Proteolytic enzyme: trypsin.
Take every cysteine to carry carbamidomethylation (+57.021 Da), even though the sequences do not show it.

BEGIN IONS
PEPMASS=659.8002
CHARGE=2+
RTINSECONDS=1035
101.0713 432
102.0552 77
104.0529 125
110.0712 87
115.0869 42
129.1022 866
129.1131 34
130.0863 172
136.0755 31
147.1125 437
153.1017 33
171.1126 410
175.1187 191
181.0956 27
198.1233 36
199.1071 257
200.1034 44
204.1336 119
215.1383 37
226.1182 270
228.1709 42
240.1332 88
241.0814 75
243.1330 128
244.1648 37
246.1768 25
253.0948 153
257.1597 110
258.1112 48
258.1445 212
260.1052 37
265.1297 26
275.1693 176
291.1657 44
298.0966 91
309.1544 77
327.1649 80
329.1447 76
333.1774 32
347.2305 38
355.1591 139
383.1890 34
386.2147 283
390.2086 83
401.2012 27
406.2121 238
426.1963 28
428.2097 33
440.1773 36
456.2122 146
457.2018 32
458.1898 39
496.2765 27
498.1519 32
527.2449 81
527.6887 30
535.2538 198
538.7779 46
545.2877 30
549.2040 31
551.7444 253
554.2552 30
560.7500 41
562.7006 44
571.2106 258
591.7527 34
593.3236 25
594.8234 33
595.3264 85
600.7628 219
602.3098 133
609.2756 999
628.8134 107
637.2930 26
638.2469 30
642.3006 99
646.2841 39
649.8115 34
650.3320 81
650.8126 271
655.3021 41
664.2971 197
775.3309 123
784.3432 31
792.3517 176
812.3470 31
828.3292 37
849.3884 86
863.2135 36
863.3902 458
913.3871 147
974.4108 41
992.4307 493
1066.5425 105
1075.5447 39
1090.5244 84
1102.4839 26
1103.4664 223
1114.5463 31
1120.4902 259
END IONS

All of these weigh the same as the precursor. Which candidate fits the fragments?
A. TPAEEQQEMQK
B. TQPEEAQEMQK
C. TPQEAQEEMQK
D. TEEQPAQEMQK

The answer is C.

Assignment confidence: 99%
Fragment annotation: 147.1125 y1 | 275.1693 y2 | 406.2121 y3 | 535.2538 y4 | 664.2971 y5 | 792.3517 y6 | 863.3902 y7 | 992.4307 y8 | 1120.4902 y9 | 560.7500 y9++ | 609.2756 y10++ | 199.1071 b2 | 327.1649 b3 | 456.2122 b4 | 527.2449 b5 | 655.3021 b6 | 784.3432 b7 | 913.3871 b8 | 129.1022 y1-H2O | 130.0863 y1-NH3 | 257.1597 y2-H2O | 258.1445 y2-NH3 | 646.2841 y5-H2O | 775.3309 y6-NH3 | 1102.4839 y9-H2O | 1103.4664 y9-NH3 | 551.7444 y9-H2O++ | 600.7628 y10-NH3++ | 181.0956 b2-H2O | 309.1544 b3-H2O | 637.2930 b6-H2O | 171.1126 a2 | 428.2097 a4 | 198.1233 internal PQ-CO | 200.1034 internal AQ | 226.1182 internal PQ | 260.1052 internal MQ | 329.1447 internal QEA | 355.1591 internal PQE | 426.1963 internal PQEA | 457.2018 internal QEAQ | 458.1898 internal EAQE | 554.2552 internal PQEAQ | 101.0713 Q immonium | 102.0552 E immonium | 104.0529 M immonium